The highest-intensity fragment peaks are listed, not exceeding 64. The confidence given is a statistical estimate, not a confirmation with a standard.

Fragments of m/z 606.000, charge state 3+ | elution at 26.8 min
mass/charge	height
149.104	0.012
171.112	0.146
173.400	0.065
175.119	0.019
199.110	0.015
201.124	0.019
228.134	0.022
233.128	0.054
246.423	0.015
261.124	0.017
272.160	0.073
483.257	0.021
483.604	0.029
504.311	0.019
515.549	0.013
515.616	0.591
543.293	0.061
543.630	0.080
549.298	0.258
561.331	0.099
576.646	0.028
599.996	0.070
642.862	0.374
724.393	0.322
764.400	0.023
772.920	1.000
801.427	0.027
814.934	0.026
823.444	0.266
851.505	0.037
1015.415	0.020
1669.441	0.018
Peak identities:
b2	171.112
y1	175.119
int(VT)	201.124
int(PY-CO)	233.128
int(PY)	261.124
b3	272.160
y9(2+)	504.311
y13(3+)	515.616
y14(3+)	549.298
y10(2+)	561.331
precursor-H2O(3+)	599.996
y11(2+)	642.862
y12(2+)	724.393
y13-NH3(2+)	764.400
y13(2+)	772.920
y14-NH3(2+)	814.934
y14(2+)	823.444
y8	851.505
Proposed peptide: AVTPYYNRPPQAGLIR
P(correct): 0.99
Competing matches: nothing close
Modified residues: none
Chemical formula: C83H130N24O22
Bond coverage: 8 of 15
Species: Ferrimicrobium acidiphilum
Specificity: one end was not made by the enzyme
Order not shown by the fragments: A1-V2, P9-I15

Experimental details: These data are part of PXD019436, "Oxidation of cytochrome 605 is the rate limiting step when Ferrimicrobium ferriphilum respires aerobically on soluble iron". Taxon: Ferrimicrobium acidiphilum DSM 19497. Recorded for this sample: run type: fraction series; strain: DSM 19497; material: cells; fraction: basic reverse phase fraction 11. Protease for the digest: trypsin. The spectra come from Orbitrap Fusion, and fragmentation was by HCD.